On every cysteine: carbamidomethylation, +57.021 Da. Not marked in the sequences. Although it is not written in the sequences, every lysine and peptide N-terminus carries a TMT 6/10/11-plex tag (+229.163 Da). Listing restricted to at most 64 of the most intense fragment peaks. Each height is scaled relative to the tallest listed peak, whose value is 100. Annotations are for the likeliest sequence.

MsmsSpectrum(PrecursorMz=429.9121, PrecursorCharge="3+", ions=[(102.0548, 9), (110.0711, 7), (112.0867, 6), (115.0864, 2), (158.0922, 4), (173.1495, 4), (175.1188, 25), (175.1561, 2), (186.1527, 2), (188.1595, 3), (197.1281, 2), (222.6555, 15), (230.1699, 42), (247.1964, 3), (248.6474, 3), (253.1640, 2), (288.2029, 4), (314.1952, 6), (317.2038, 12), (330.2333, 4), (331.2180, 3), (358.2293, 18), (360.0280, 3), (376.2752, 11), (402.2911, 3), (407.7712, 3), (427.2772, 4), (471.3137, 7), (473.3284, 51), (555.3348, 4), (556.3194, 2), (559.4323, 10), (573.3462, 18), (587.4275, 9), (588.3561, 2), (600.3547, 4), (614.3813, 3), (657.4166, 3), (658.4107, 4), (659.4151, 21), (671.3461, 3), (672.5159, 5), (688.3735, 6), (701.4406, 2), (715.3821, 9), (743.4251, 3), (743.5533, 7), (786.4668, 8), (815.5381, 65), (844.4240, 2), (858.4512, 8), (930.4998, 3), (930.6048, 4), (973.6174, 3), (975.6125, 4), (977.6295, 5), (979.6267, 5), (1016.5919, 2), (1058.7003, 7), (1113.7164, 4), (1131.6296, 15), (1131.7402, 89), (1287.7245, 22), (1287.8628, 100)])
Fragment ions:
- 102.0548: imm(E)
- 112.0867: imm(R-NH3)
- 158.0922: y1-NH3
- 175.1188: y1
- 222.6555: y3++
- 230.1699: intact tag
- 314.1952: y2-NH3
- 330.2333: a1
- 331.2180: y2
- 358.2293: b1
- 427.2772: y3-NH3
- 471.3137: b2
- 555.3348: y4-H2O
- 556.3194: y4-NH3
- 573.3462: y4
- 600.3547: b3
- 671.3461: y5-NH3
- 688.3735: y5
- 715.3821: b4
- 844.4240: b5
- 930.4998: y7
- 1287.7245: precursor
Candidate peptides:
- QLEDELRR (prob. 99%)
Calculated monoisotopic mass: 1286.7146 Da
Error: -0.1 ppm
Cleavages seen: 7 of 7
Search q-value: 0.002
From protein: Protein Hook homolog 2 (HOOK2, Q96ED9)
Neutral mass: 1286.714 Da

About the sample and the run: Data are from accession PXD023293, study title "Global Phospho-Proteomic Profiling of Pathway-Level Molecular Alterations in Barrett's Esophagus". This one is from Homo sapiens. Recorded for this sample: material: esophageal biopsy; multiplexed: Barrett's esophagus, paired adjacent normal and non-Barrett's control biopsies. Protein digestion was performed with trypsin. For these measurements the instrument was Q Exactive HF-X. Where isotope peaks gave a fragment's charge, it was converted to its singly charged m/z.